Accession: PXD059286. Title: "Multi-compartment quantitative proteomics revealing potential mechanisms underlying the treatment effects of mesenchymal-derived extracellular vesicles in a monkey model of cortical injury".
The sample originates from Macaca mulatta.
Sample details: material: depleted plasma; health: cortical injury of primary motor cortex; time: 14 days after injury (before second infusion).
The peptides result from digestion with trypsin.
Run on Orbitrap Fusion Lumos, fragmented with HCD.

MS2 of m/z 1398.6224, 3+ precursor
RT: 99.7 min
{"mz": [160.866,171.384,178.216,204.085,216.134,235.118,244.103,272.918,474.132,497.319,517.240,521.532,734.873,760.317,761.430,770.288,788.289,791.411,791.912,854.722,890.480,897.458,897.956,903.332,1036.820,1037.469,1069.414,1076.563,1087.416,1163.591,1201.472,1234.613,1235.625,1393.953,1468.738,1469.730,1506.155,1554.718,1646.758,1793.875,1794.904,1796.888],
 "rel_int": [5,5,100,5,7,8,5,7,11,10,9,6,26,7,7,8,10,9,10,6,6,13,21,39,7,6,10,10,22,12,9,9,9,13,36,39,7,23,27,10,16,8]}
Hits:
1. C[+39.9949]GADSKWDPSPPAC[+57.0215]EPSSC[+57.0215]TNLPDIPHASWETYPRPK 35%
Neutral mass: 4192.845 Da
Annotation: 1469.730 (y12 iso1), 903.332 (b8), 1468.738 (y12), 734.873 (y12++), 1087.416 (b10), 897.956 (y15++ iso1), 897.458 (y15++), 1163.591 (y9), 474.132 (b5), 1069.414 (b10-H2O), 788.289 (b7), 1793.875 (y15), 1076.563 (y8), 791.912 (y13++ iso1), 497.319 (y4), 517.240 (int(DSKW)), 1235.625 (y10 iso1), 791.411 (y13++), 1234.613 (y10), 235.118 (int(PH)), 770.288 (b7-H2O), 761.430 (y6), 216.134 (int(SK)), 890.480 (y7)